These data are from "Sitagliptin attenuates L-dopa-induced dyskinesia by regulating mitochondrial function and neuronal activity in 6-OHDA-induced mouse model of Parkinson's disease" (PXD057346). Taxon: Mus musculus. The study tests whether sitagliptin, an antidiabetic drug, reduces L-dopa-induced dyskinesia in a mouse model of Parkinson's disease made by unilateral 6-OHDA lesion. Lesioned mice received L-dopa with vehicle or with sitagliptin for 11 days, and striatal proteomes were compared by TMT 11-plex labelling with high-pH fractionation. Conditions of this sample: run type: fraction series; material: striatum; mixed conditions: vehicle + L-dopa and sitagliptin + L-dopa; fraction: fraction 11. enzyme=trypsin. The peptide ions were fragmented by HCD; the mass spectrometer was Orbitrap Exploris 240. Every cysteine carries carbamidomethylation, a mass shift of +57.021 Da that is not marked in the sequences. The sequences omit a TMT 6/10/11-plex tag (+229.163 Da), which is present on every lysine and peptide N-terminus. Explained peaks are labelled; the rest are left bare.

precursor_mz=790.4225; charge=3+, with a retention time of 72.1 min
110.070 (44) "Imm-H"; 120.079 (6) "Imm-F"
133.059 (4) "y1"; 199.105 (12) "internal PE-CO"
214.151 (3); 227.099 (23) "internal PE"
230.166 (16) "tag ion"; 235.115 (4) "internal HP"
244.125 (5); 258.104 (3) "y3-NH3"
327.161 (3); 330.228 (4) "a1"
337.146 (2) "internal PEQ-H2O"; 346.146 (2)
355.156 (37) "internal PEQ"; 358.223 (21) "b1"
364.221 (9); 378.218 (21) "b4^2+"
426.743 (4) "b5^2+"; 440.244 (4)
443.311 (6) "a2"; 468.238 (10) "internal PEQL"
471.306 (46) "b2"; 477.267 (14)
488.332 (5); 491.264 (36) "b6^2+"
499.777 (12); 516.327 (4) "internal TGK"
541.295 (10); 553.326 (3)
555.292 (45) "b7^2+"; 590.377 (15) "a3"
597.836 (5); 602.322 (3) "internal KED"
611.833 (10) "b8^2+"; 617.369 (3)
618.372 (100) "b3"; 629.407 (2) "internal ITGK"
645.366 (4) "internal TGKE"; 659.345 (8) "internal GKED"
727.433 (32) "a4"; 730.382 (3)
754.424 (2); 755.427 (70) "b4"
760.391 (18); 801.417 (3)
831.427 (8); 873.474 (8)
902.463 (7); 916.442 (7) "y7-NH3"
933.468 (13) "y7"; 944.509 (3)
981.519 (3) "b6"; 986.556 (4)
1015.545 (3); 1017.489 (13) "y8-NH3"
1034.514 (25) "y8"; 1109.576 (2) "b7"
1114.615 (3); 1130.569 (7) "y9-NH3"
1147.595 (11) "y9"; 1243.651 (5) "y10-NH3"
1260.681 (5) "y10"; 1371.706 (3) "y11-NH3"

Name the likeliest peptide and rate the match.
QLFHPEQLITGKEDAAN
Confidence: very strong